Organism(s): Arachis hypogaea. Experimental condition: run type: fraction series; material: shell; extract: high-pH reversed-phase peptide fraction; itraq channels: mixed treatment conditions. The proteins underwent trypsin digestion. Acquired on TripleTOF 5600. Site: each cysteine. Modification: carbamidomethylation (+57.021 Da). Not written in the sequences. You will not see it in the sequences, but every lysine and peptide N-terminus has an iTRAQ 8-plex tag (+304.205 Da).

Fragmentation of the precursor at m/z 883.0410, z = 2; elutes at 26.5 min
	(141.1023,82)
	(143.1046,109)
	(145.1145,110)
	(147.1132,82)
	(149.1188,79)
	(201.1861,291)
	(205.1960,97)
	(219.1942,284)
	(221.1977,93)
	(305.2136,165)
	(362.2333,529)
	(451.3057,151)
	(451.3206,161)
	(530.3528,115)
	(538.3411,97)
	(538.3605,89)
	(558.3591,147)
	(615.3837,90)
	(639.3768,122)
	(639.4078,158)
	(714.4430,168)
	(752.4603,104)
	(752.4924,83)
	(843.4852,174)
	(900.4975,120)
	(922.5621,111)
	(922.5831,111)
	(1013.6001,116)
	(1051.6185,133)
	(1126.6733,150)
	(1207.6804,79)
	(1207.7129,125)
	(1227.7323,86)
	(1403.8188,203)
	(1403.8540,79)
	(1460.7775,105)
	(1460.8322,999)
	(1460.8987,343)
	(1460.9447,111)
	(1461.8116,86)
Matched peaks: 451.3206 y1; 538.3411 y2; 639.4078 y3; 752.4924 y4; 922.5831 y6; 1051.6185 y7; 1207.7129 y9; 1403.8540 y11; 362.2333 b1; 558.3591 b3; 615.3837 b4; 714.4430 b5; 843.4852 b6; 900.4975 b7; 1013.6001 b8; 1126.6733 b9; 1227.7323 b10; 530.3528 a3; 305.2136 whole tag
Rank 1: GPVGVEGLLTSK
Conf.: 99%
Other candidates: none
Elemental formula: C65[13C]14H137N19[15N]2O23
Theoretical neutral mass: 1764.0607 Da
Precursor neutral mass: 1764.067 Da
Residues whose order the peaks leave open: P2-V3